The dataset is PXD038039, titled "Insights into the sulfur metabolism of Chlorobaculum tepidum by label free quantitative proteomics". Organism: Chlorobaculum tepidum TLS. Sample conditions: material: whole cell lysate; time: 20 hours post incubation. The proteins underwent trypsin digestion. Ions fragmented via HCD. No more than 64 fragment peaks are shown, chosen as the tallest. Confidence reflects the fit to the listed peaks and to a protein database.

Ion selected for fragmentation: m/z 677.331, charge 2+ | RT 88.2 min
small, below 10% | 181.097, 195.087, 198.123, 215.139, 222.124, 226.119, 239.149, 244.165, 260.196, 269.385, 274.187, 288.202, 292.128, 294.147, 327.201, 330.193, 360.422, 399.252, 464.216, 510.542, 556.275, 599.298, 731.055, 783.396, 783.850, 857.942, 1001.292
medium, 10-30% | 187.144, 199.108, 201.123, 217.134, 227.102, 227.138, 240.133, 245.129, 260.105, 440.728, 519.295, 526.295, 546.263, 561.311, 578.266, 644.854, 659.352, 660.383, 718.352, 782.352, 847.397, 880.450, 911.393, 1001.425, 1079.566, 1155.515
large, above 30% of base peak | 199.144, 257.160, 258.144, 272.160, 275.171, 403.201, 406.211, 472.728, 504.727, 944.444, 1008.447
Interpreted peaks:
mz,ion
294.147,y2 +M[Oxidation]K
782.352,y7
911.393,y8 +E
1008.447,y9 +P
504.727,y9²⁺
1155.515,y10 +F
578.266,y10²⁺
199.144,b2 +VV
718.352,y7-CH4SO
847.397,y8-CH4SO
944.444,y9-CH4SO
472.728,y9-CH4SO²⁺
546.263,y10-CH4SO²⁺
Sequences that fit:
1. VVFPEGGM[Oxidation]QVM[Oxidation]K: 0.90
Modifications: oxidation on M8 and oxidation on M11; Formula: C59H96N14O18S2; Calculated mass: 1352.6468 Da; Share of listed intensity explained: 27%; Cleavages seen: 5 of 11; Protein match: Translation initiation factor IF-3 (infC, Q8KAM9); Residues: 29-40; Organism: Chlorobaculum tepidum; Stretches of unproven order: G6-V10, M11-K12